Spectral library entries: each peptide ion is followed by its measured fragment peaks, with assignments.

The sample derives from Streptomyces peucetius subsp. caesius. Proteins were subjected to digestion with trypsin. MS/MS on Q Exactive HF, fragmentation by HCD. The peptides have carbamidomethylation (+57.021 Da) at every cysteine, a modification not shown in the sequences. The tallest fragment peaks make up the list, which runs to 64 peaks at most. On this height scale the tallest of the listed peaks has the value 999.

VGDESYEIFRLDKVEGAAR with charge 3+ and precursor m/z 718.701
1028.012; I=999 <y18++>
877.466; I=495 <y15++>
833.947; I=333 <y14++>
730.423; I=314 <y7>
941.992; I=293 <y16++>
999.511; I=262 <y17++>
175.120; I=254 <y1>
374.215; I=240 <y4>
687.896; I=234 <y12++>
171.113; I=229
752.419; I=209 <y13++>
272.125; I=200 <b3>
288.202; I=190
752.911; I=185
993.502; I=182
938.419; I=179
300.155; I=171
157.097; I=170 <b2>
503.255; I=160 <y5>
1019.496; I=148 <y18-NH3++>
846.428; I=148
1037.484; I=148
596.301; I=136
845.432; I=122
602.325; I=113 <y6>
631.354; I=111 <y11++>
399.223; I=103
932.980; I=102 <y16-H2O++>
245.077; I=98 <internal DE>
225.701; I=97
1094.544; I=95
217.082; I=93 <internal ES>
868.954; I=90 <y15-NH3++>
913.471; I=88
933.470; I=85 <y16-NH3++>
937.445; I=85
229.118; I=82 <internal LD>
186.125; I=80
201.124; I=79 <internal LD-CO>
942.978; I=72
398.239; I=70
173.056; I=68 <internal GD>
991.496; I=67
1325.600; I=67
557.819; I=66 <y10++>
225.724; I=63
183.113; I=62
201.086; I=60
705.403; I=60
223.107; I=59
1019.005; I=58 <y18-H2O++>
596.818; I=56
301.521; I=55
1930.487; I=54
197.128; I=53
332.107; I=51 <internal DES>
181.096; I=51
284.160; I=51
660.350; I=50
373.171; I=50
383.153; I=48 <b4-H2O>
743.908; I=48 <y13-NH3++>
566.319; I=47
371.227; I=47
Conf.: confident

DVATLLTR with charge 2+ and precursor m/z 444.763
187.108; I=999 <a2>
86.097; I=590 <immonium L/I>
674.420; I=288 <y6>
215.103; I=278 <b2>
120.081; I=253
166.086; I=248
72.081; I=224 <immonium V>
359.029; I=196
70.066; I=168
175.119; I=159 <y1>
603.384; I=142 <y5>
223.108; I=140
502.338; I=123 <y4>
389.252; I=113 <y3>
177.102; I=97
129.103; I=96
246.127; I=94
552.324; I=86
115.087; I=86
84.081; I=79
127.087; I=79
637.415; I=76
142.087; I=75
169.098; I=74
74.061; I=73 <immonium T>
656.407; I=66 <y6-H2O>
524.332; I=64
199.181; I=64
197.128; I=62 <internal TL-H2O>
215.138; I=59 <internal TL>
614.397; I=54
173.092; I=48 <internal AT>
157.134; I=44
356.206; I=44
167.055; I=44
147.113; I=44
173.129; I=43
259.140; I=43 <y2-NH3>
136.076; I=43
276.169; I=43 <y2>
244.166; I=42
84.045; I=42
159.091; I=40
501.322; I=40
91.058; I=37
143.082; I=37
665.409; I=36
328.705; I=36 <y6-H2O++>
268.166; I=32
88.040; I=32 <a1>
106.050; I=32
130.087; I=31
260.197; I=31
169.134; I=30
102.056; I=30
385.219; I=30
185.129; I=29
684.382; I=29
130.065; I=28
722.433; I=28
158.093; I=27 <y1-NH3>
286.142; I=27 <b3>
131.082; I=26
571.305; I=26
Conf.: confident

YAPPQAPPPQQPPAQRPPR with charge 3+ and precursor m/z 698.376
733.405; I=999 <y13++>
620.340; I=799 <y17+++>
881.483; I=409 <y16++>
768.923; I=406 <y14++>
493.258; I=304
394.208; I=292 <internal APPQ>
226.119; I=279
175.119; I=240 <y1>
297.155; I=222 <internal PQA>
209.105; I=211
685.380; I=206 <y12++ M+1>
585.299; I=204
598.804; I=195
489.274; I=190
1169.602; I=190
452.269; I=189
684.880; I=186 <y12++>
323.173; I=185 <internal PPQ>
1186.601; I=164
1196.607; I=158
700.358; I=151
587.987; I=150 <y16+++>
636.350; I=148 <y11++>
451.259; I=139 <y8-NH3++>
349.182; I=130
985.504; I=130
700.427; I=119
181.109; I=114
239.094; I=113
832.949; I=111 <y15++>
724.890; I=105 <y13-NH3++>
199.180; I=101
521.230; I=100
157.097; I=99
478.264; I=95
366.218; I=92
185.092; I=91
901.506; I=89 <y8-NH3>
200.103; I=87
459.766; I=86 <y8++>
681.334; I=85
660.344; I=84
225.235; I=82
824.944; I=82
789.381; I=81
369.224; I=79 <y3>
685.873; I=78
195.113; I=77
301.506; I=77
824.451; I=74
235.107; I=73 <b2>
536.771; I=71
653.328; I=68
211.144; I=68
1368.761; I=66 <y12>
197.129; I=66
1170.584; I=65
930.498; I=64
147.113; I=62
1271.698; I=60 <y11>
582.310; I=60
225.210; I=59
676.363; I=59 <y12-NH3++>
183.077; I=59
Conf.: confident

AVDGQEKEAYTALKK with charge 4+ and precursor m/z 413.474
129.102; I=999 <y1-H2O>
143.118; I=689 <a2>
136.076; I=634 <immonium Y>
299.159; I=431
232.142; I=295
560.378; I=243 <y5>
459.330; I=217 <y4>
201.123; I=211
460.255; I=195
758.331; I=177
275.208; I=176 <y2>
147.113; I=175 <y1>
224.438; I=144
171.113; I=129 <b2>
175.119; I=126
314.182; I=114
597.310; I=114
687.292; I=111
388.292; I=111 <y3>
539.327; I=105
242.186; I=101
130.086; I=100 <y1-NH3>
347.167; I=95
251.150; I=95
366.176; I=89
723.440; I=81 <y6>
280.690; I=74 <y5++>
301.505; I=73
120.081; I=72
186.087; I=68
129.066; I=68
923.520; I=66 <y8>
158.092; I=65
145.061; I=63
258.143; I=61 <a3>
794.477; I=61 <y7>
240.135; I=60
299.197; I=60
595.310; I=59
143.107; I=59
430.157; I=56 <internal DGQE>
272.173; I=56
173.055; I=55
173.091; I=54
320.690; I=52
190.083; I=51
409.218; I=51 <p-NH3++++>
1133.915; I=50
740.885; I=49 <y13++>
355.698; I=49
129.092; I=49
119.049; I=48
395.242; I=48
598.302; I=46
157.133; I=45
223.110; I=44
460.322; I=42
257.196; I=42 <y2-H2O>
669.276; I=41
327.201; I=41
1216.959; I=40
215.138; I=40
629.397; I=40
223.154; I=40
Conf.: confident

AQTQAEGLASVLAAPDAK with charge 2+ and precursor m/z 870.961
430.231; I=999 <y4>
200.103; I=481 <b2>
218.150; I=428 <y2>
501.268; I=393 <y5>
1112.632; I=360 <y12>
942.531; I=314 <y10>
230.114; I=285 <internal QT>
572.305; I=270 <y6>
301.150; I=243 <b3>
1241.674; I=239 <y13>
1312.712; I=222 <y14>
284.124; I=216 <b3-NH3>
685.388; I=212 <y7>
129.103; I=208 <y1-H2O>
175.119; I=188
283.139; I=188 <b3-H2O>
169.098; I=184 <internal AP>
183.077; I=164 <b2-NH3>
136.076; I=162
315.202; I=138
212.103; I=130 <internal QT-H2O>
1212.607; I=128
213.088; I=128 <internal PD>
120.081; I=125
226.118; I=120
943.522; I=118
935.972; I=112
147.113; I=105 <y1>
1226.627; I=99
143.118; I=98
200.138; I=97 <y2-H2O>
784.450; I=88 <y8>
301.517; I=87
814.413; I=86
500.247; I=86 <b5>
394.173; I=84
266.115; I=83
355.162; I=82 <internal AAPD>
989.518; I=81
1440.705; I=80
852.417; I=79 <b9-H2O>
195.077; I=78
964.477; I=76
1213.583; I=75
581.266; I=72
539.287; I=70
187.072; I=69 <internal EG>
1508.801; I=69
155.081; I=68
341.145; I=68
232.075; I=68
935.471; I=68
412.226; I=67
130.087; I=66 <y1-NH3>
1267.624; I=65
201.086; I=62 <internal AE>
371.237; I=62
424.256; I=62
482.229; I=62
693.355; I=62
840.432; I=61
301.188; I=59
329.188; I=58
598.801; I=58
Conf.: confident